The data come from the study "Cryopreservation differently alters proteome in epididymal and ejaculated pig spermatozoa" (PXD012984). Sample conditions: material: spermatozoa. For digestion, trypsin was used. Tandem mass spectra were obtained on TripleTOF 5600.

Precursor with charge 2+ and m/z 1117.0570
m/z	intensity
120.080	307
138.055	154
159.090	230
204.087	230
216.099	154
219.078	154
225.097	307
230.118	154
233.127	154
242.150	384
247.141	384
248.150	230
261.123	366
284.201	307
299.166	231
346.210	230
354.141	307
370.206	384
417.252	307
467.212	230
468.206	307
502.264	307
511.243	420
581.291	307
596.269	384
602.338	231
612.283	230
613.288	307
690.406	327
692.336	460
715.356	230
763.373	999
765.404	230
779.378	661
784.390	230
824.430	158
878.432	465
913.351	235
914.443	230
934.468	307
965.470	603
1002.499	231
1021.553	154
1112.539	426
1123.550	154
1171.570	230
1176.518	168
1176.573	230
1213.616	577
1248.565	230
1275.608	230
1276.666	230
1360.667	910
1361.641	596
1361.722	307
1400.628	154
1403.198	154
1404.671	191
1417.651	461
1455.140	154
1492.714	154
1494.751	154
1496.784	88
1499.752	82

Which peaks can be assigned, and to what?
120.080 immonium F; 242.150 b3; 370.206 b4; 467.212 b5-NH3; 596.269 b6-NH3; 613.288 b6; 692.336 y6; 779.378 y7; 878.432 y8; 965.470 y9; 1002.499 b9-H2O; 1112.539 y10; 1213.616 y11; 1360.667 y12

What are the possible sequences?
AGLQNELFFTFSVSSLDTEK (99%)

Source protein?
Zona pellucida-binding protein 1 (ZPBP, Q29108), residues 223 to 242.